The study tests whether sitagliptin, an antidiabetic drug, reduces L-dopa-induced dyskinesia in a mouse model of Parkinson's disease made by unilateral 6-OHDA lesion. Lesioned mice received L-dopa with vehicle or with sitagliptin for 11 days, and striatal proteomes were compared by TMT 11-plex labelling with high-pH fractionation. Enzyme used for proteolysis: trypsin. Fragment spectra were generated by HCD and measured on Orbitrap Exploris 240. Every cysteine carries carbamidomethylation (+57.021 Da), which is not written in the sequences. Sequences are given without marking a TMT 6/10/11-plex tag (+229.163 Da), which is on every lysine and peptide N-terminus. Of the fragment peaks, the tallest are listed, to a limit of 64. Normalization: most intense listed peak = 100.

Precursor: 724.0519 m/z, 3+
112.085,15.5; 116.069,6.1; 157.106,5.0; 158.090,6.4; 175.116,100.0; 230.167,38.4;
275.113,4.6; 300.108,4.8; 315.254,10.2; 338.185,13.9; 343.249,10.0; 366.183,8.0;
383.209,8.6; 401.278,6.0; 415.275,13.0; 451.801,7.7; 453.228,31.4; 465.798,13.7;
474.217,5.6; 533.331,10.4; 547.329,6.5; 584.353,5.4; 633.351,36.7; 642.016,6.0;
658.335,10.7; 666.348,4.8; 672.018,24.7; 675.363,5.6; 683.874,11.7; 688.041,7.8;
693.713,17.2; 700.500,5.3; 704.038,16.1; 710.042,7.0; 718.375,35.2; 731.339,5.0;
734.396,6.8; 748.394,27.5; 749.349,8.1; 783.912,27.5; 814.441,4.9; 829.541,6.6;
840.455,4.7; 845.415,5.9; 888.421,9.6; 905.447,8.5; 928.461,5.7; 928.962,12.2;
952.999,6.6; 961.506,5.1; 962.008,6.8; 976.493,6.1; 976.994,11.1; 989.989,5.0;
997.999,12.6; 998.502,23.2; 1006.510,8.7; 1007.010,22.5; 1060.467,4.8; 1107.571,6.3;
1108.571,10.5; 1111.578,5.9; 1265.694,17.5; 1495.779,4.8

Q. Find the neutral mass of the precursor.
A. A neutral mass of 2169.134 Da follows from (m/z − 1.00728) × 3.

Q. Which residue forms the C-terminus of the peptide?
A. Arginine [R].

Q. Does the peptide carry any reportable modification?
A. Modifications to report: none.

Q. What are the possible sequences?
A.
1. IKETYGDTEAICRR (99%)

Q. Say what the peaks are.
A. 112.085 imm R-NH3, 157.106 y1-H2O, 158.090 y1-NH3, 175.116 y1, 230.167 tag ion, 315.254 a1, 338.185 y5 2+, 343.249 b1, 415.275 b3 2+, 453.228 y7 2+, 465.798 b4 2+, 474.217 y3-NH3, 547.329 b5 2+, 633.351 b7 2+, 658.335 y5-NH3, 675.363 y5, 683.874 b8 2+, 700.500 b2, 718.375 prec-NH3 3+, 748.394 b9 2+, 783.912 b10 2+, 829.541 b3, 840.455 b11 2+, 888.421 y7-NH3, 905.447 y7, 1060.467 y9-NH3, 1265.694 b7, 1495.779 b9